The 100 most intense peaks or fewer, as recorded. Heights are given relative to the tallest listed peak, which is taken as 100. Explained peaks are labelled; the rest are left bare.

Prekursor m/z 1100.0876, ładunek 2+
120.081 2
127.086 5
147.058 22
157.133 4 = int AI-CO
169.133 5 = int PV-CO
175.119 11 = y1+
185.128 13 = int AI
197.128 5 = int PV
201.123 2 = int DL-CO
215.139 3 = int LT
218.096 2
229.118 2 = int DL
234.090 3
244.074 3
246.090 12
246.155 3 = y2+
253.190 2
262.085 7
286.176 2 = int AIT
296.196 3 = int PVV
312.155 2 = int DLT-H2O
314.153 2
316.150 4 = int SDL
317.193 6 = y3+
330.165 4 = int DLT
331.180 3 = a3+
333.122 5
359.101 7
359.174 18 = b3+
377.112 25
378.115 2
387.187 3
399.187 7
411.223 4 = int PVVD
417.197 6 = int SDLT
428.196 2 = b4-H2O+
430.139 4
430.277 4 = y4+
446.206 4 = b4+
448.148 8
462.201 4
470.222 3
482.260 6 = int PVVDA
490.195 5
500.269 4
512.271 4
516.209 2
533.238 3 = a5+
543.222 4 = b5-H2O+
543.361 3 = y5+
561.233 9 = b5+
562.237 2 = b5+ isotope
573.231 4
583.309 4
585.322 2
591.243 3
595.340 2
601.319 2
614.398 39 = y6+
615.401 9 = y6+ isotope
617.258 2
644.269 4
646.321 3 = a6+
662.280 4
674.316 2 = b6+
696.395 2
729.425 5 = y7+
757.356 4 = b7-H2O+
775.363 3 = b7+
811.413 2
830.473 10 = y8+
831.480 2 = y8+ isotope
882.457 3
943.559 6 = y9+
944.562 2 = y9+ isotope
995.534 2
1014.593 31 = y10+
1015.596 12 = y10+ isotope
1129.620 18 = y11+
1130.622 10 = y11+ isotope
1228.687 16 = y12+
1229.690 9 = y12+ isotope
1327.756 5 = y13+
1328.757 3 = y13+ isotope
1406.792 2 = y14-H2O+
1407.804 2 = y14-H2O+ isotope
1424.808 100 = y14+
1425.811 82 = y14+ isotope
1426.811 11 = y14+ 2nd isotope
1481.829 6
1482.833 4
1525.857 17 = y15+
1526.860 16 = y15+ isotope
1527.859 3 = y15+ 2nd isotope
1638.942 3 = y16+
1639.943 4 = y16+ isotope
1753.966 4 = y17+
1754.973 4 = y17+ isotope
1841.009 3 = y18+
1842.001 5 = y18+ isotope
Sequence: [+43.0058]-LAMSDLTPVVDAITDALLAAR [firm]
Modified residues: carbamylation on the N-terminus | Precursor error: -0.5 ppm | Protein match: 11-beta-hydroxysteroid dehydrogenase type 2 (HSD11B2, P80365) | Taxon: Homo sapiens | Precursor neutral mass: 2198.161 Da

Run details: Origin (species): Homo sapiens. Digestion protease: trypsin. These are HCD spectra.